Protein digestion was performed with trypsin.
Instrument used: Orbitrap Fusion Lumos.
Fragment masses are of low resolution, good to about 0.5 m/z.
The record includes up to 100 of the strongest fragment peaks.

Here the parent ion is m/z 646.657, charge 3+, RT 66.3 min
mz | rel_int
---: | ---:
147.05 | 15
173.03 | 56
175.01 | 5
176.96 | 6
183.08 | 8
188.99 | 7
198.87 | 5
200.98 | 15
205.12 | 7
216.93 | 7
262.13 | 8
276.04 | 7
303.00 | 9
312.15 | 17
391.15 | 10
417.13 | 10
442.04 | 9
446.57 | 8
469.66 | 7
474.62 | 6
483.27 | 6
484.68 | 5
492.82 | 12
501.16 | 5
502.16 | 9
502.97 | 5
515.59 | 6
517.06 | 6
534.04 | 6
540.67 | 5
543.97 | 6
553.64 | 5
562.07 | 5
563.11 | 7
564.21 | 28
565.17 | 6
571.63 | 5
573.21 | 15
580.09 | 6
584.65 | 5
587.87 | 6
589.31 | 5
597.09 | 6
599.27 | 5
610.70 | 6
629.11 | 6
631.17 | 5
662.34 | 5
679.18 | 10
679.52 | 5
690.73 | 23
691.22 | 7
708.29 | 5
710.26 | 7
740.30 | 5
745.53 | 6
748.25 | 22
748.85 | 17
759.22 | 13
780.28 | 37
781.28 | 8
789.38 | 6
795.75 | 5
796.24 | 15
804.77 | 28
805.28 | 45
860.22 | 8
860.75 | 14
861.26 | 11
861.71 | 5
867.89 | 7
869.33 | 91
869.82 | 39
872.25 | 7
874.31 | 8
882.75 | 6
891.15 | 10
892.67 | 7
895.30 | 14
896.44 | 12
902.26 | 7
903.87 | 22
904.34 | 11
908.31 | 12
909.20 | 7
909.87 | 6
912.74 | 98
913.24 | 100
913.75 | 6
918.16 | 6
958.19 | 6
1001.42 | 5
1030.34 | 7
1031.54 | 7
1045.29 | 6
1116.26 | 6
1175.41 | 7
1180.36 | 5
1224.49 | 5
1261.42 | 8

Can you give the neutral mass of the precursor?
1936.949 Da, i.e. (m/z − 1.00728) × 3.

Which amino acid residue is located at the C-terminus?
Lysine (K).

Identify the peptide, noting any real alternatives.
1) LSEIDRTSQQTDFNGVK	0.99

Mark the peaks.
147.05: y1
303.00: y3
417.13: y4
564.21: y5
679.18: y6
780.28: y7
391.15: y7²⁺
908.31: y8
1224.49: y11
690.73: y12²⁺
748.25: y13²⁺
805.28: y14²⁺
869.33: y15²⁺
913.24: y16²⁺
200.98: b2
1030.34: b9
903.87: y16-H2O²⁺
312.15: b3-H2O
173.03: a2
565.17: y5 13C
781.28: y7 13C
909.20: y8 13C

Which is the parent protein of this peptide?
Flagellin (fliC, Q0JYN2), residues 120 to 136.

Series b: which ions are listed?
b2 and b9.

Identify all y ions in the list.
y1, y3, y4, y5, y6, y7, y8, y11, y12, y13, y14, y15 and y16.